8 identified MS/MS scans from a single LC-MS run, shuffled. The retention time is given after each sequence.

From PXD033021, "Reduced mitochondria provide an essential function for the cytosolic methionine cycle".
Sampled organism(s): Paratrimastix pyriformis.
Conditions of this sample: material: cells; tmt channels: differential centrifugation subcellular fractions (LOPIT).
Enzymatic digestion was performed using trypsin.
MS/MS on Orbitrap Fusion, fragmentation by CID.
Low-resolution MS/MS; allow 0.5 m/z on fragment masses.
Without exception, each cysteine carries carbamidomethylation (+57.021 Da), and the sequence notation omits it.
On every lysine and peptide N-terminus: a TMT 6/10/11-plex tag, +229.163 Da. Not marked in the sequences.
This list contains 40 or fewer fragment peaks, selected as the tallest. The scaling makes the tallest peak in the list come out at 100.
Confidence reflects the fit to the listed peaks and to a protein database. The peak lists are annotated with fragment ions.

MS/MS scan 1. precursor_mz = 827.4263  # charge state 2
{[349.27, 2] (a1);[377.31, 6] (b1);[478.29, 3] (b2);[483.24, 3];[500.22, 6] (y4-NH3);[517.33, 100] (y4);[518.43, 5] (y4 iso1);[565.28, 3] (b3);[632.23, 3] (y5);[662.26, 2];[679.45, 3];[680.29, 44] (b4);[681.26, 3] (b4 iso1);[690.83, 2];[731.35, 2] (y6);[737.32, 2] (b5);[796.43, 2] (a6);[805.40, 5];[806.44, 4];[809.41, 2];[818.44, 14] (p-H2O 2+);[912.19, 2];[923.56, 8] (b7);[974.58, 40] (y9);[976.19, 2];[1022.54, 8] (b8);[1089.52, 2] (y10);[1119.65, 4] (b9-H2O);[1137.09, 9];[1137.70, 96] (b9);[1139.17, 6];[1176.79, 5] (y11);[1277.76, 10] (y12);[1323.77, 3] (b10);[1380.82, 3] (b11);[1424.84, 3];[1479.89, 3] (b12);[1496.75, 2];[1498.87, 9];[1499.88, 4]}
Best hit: FTSDGSVVDWGVR
Reliability: 0.99
Retention time: 114.6 min

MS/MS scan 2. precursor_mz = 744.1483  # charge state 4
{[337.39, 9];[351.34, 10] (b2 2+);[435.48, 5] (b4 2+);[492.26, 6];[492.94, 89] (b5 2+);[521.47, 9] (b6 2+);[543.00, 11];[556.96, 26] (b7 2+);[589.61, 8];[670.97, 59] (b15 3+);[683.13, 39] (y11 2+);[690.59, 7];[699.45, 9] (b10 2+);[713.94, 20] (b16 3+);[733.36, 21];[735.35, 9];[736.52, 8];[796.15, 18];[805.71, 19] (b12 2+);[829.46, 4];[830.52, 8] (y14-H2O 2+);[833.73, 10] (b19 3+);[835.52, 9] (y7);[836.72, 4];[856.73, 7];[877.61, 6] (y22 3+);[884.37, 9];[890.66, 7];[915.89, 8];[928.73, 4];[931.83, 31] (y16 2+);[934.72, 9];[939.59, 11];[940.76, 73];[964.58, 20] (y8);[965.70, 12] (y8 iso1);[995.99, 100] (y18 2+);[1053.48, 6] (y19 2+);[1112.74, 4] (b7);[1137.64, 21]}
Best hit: NKPADGAPSTPDREDEVFISTLR
Reliability: 0.99
Retention time: 89.2 min

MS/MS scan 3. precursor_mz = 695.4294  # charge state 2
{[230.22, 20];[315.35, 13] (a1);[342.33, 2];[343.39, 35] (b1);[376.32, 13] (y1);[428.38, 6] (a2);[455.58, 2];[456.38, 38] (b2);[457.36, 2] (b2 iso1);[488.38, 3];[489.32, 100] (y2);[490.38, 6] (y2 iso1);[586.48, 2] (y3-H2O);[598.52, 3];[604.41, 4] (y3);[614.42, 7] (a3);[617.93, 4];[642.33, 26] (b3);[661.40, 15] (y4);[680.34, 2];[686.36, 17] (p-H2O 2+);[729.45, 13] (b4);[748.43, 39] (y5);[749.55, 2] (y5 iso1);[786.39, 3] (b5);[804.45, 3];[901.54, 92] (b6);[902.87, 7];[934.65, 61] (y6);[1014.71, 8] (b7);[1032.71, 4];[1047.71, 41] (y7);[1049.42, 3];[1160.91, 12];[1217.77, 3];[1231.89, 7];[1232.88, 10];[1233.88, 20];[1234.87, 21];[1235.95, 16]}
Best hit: LLWSGDLK
Reliability: 0.99
Retention time: 120.6 min

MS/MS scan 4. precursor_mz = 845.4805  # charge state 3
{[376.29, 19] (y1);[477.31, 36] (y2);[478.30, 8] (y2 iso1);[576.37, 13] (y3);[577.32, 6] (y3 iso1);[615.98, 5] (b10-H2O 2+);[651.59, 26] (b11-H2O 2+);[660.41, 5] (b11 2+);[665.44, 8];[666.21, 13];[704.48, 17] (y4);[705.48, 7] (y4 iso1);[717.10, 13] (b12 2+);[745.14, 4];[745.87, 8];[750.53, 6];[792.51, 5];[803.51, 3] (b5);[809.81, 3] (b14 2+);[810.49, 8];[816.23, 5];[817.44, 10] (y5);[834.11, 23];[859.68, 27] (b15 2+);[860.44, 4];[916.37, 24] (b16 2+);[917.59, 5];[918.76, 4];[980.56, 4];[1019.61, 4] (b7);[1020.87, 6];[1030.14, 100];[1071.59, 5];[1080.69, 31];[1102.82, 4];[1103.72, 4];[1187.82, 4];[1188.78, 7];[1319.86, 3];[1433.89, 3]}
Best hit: FNQIADTGATALGEVLQVTK
Reliability: 0.99
Retention time: 160.8 min

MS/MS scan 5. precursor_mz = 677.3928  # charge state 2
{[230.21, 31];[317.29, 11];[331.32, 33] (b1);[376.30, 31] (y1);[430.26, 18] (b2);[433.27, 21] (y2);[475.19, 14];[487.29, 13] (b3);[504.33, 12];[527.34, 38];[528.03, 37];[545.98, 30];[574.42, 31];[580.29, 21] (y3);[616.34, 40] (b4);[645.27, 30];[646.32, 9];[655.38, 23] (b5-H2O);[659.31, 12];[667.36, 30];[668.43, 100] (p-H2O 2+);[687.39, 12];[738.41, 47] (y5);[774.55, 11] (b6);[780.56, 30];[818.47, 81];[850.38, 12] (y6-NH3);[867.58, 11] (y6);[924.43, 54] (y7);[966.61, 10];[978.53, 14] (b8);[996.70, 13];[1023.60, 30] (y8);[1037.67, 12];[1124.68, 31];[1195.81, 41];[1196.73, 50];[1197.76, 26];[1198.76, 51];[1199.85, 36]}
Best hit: TVGEGTFGK
Reliability: 0.99
Retention time: 75.6 min

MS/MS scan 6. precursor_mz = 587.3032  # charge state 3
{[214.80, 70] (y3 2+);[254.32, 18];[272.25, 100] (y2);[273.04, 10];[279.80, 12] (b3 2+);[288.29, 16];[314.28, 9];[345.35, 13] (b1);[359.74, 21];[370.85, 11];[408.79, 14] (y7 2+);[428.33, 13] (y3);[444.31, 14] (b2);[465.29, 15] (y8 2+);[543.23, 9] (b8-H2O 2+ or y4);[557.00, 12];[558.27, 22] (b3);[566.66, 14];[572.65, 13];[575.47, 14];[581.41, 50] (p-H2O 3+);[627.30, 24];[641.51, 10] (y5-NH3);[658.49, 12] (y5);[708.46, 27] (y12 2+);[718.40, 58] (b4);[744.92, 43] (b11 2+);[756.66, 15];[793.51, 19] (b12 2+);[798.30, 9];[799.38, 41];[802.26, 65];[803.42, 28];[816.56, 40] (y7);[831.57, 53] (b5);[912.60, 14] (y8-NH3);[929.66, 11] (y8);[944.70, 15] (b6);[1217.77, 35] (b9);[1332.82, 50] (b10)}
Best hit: DVNCLIGTDDRPR
Reliability: 0.99
Retention time: 74.1 min

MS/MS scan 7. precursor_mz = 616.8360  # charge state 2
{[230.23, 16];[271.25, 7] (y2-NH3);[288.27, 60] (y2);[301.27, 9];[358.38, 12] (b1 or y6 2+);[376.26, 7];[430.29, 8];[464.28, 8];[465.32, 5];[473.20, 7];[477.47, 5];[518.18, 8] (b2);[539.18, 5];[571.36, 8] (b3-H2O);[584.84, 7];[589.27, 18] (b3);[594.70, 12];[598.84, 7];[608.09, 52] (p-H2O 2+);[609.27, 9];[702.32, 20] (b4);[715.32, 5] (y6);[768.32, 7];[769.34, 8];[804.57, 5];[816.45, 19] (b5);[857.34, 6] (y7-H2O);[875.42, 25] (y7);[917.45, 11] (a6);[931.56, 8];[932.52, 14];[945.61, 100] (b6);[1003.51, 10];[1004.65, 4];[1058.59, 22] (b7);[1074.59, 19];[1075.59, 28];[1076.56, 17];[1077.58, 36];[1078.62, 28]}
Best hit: QCALNELR
Reliability: 0.99
Retention time: 64.4 min

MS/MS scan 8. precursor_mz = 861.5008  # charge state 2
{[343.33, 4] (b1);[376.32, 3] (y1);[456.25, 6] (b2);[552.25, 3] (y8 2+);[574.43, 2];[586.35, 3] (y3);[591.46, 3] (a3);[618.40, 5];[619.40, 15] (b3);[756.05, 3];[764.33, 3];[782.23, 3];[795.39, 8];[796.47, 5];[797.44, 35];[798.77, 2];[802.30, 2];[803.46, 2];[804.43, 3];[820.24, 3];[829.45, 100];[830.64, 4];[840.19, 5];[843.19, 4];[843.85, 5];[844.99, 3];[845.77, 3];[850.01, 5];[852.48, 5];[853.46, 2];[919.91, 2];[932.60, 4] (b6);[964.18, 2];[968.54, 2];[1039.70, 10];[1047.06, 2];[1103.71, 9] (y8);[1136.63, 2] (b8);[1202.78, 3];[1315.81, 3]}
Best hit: LLYPSEGM[Oxidation]PIK
Reliability: 0.99
Retention time: 104.1 min